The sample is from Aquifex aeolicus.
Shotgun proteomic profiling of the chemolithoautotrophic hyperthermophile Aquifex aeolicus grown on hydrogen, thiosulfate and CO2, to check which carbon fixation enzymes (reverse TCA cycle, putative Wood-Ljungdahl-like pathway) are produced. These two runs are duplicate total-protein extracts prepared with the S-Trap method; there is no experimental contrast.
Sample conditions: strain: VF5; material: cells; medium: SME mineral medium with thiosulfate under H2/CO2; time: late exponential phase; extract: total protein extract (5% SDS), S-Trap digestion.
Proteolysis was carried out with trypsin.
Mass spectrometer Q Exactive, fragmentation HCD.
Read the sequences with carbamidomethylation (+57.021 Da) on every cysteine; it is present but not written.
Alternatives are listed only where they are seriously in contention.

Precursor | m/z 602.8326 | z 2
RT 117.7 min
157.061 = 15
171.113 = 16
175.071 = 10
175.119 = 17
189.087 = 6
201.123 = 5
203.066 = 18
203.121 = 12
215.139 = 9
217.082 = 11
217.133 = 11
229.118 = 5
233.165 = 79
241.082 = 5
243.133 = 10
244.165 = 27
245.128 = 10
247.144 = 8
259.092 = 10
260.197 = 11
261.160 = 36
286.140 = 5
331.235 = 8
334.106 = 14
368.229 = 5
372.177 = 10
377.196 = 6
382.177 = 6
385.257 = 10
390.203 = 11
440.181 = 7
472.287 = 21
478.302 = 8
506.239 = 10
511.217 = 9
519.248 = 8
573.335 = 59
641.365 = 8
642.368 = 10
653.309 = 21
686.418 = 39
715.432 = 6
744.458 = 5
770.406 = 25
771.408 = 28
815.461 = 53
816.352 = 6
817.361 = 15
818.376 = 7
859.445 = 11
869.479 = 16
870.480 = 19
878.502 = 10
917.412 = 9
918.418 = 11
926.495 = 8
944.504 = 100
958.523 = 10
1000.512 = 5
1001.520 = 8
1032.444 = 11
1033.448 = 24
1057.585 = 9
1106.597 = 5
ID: FLEEITSPLR (very strong, 99%)
PTMs: none
Chemical formula: C55H89N13O17
Precursor mass error: +0.6 ppm
Matched intensity: 50%
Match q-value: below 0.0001
Protein: DUF4214 domain-containing protein (aq_1079, O67172)
Organism: Aquifex aeolicus
Measured neutral mass: 1203.651 Da
Residues the ladder does not order: P8-L9
Matched peaks:
y(1)	175.119
int TS	189.087
int IT	215.139
a(2)	233.165
int EE-H2O	241.082
int LE	243.133
int EE	259.092
b(2)	261.160
int TSP	286.140
y(3)-NH3	368.229
int LEE	372.177
y(3)	385.257
b(3)	390.203
y(4)	472.287
b(4)	519.248
y(5)	573.335
y(6)	686.418
y(7)	815.461
y(8)-H2O	926.495
y(8)	944.504
y(9)	1057.585
Another precursor seems to contribute: SDMVEYFAIK, 2+, precursor 601.79. Ions: b(2) 203.066, y(2) 260.197, y(3) 331.235, b(3) 334.106, y(4) 478.302, y(5) 641.365, y(6) 770.406, y(7) 869.479, y(8) 1000.512